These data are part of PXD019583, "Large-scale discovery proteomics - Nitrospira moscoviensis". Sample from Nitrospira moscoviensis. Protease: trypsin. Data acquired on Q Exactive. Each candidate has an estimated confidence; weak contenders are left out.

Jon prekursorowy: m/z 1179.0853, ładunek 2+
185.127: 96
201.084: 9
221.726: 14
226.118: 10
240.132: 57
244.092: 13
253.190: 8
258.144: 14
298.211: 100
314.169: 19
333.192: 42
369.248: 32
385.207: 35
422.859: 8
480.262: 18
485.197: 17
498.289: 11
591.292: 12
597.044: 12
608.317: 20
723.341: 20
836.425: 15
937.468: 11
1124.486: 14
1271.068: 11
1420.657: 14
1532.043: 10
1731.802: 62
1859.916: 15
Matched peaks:
b2: 185.127
internal-AE: 201.084
internal-PQ: 226.118
internal-EK-H2O: 240.132
internal-DQ: 244.092
internal-EK: 258.144
b3: 298.211
internal-LAE: 314.169
y2: 333.192
b4: 369.248
y3: 480.262
internal-PQSGD: 485.197
b5: 498.289
y4-NH3: 591.292
y4: 608.317
y5: 723.341
y6: 836.425
y7: 937.468
y14: 1731.802
ID: ALLAEKPQSGDYFTLDQFWK - 0.99
PTMs: none; Error: -7.6 ppm; Cleavages seen: 11 of 19; From protein: Uncharacterized protein (NITMOv2_0363, A0A0K2G7F4); Species: Nitrospira moscoviensis; Measured neutral mass: 2356.156 Da; Residues whose order the peaks leave open: A1-L2, P7-F13, W19-K20